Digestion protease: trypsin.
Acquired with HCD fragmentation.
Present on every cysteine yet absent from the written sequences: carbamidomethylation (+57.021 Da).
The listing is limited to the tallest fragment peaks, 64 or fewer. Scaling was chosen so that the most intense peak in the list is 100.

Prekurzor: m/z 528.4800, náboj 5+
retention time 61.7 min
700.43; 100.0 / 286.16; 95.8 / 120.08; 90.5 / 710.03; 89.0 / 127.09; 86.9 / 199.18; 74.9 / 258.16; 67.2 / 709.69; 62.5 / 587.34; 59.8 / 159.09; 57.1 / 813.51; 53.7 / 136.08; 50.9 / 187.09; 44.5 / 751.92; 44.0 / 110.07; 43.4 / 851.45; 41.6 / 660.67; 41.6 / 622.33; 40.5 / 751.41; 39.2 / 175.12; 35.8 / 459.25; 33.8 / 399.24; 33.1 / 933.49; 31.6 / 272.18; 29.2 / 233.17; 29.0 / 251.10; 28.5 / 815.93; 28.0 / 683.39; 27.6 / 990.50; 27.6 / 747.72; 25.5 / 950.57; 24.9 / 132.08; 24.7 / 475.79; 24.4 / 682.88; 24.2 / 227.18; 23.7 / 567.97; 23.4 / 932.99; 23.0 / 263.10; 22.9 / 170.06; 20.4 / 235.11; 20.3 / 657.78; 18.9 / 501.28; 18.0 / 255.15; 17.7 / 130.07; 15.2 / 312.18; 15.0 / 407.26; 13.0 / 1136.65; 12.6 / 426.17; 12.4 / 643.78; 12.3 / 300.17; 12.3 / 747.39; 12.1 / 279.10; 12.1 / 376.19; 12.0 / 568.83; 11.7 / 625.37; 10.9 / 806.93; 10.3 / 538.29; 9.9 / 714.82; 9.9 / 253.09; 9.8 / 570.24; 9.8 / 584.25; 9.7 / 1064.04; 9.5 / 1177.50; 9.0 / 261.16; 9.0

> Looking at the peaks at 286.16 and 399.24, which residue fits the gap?
That is a gap of 113.08, so it matches leucine or isoleucine (L/I) (residue mass 113.08).

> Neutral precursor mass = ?
The value is 2637.364 Da, the product of (m/z − 1.00728) and 5.

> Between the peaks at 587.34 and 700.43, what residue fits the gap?
The residue matching the gap of 113.09 is leucine or isoleucine (L/I), residue mass 113.08.

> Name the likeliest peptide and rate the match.
VWLLFDYAEHDLWHIIKFHR
Match probability: 99%

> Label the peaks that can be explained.
700.43: y5 | 286.16: b2 | 120.08: immonium F | 710.03: y16+++ 13C | 199.18: LL-CO internal | 258.16: a2 | 709.69: y16+++ | 587.34: y4 | 159.09: immonium W | 813.51: y6 | 136.08: immonium Y | 751.92: y11++ 13C | 110.07: immonium H | 851.45: y13++ | 660.67: y15+++ | 622.33: y14+++ | 751.41: y11++ | 175.12: y1 | 459.25: y3 | 399.24: b3 | 933.49: y14++ 13C | 272.18: WL-CO internal | 233.17: LF-CO internal | 251.10: DY-CO internal | 815.93: y12++ | 683.39: y10++ 13C | 990.50: y15++ | 747.72: y17+++ 13C | 950.57: y7 | 475.79: y7++ | 682.88: y10++ | 227.18: LL internal | 567.97: y13+++ | 932.99: y14++ | 263.10: FD internal | 235.11: YA internal | 501.28: y11+++ | 312.18: y2 | 407.26: y6++ | 1136.65: y8 | 426.17: FDY internal | 300.17: WL internal | 747.39: y17+++ | 279.10: DY internal | 376.19: LFD internal | 568.83: y8++ | 625.37: y9++ | 806.93: y12-H2O++ | 253.09: HD internal | 1064.04: y16++ | 261.16: LF internal